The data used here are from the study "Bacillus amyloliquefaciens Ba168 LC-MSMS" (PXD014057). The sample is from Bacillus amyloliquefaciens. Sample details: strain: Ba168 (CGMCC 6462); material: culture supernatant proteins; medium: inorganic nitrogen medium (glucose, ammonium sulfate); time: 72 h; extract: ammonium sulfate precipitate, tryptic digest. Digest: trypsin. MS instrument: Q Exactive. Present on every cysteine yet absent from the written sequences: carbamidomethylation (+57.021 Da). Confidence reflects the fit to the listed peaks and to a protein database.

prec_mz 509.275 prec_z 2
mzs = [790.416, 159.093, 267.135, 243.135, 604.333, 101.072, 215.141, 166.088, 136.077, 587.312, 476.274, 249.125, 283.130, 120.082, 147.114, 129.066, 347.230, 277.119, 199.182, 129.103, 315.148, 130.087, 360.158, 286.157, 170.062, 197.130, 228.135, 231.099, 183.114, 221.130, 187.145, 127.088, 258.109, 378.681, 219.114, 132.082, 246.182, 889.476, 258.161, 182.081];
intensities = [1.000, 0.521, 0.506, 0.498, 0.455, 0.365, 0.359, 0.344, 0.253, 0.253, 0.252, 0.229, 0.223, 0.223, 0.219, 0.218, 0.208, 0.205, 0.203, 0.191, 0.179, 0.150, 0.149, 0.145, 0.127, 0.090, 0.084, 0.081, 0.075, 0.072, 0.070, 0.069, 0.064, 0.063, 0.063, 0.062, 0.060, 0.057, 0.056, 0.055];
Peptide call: GAVWQETVK (prob. 90%)
Mods: none
Calculated monoisotopic mass: 1016.5291 Da
Share of listed intensity explained: 54%
Bond coverage: 7 of 8
Measured neutral mass: 1016.535 Da
Explained peaks: y6 = 790.416, immonium W = 159.093, y5 = 604.333, a2 = 101.072, y5-NH3 = 587.312, y4 = 476.274, y1 = 147.114, b2 = 129.066, y3 = 347.230, y1-H2O = 129.103, internal WQ = 315.148, y1-NH3 = 130.087, internal VW = 286.157, b3 = 228.135, internal ET = 231.099, internal QE = 258.109, y2 = 246.182, y7 = 889.476, internal VW-CO = 258.161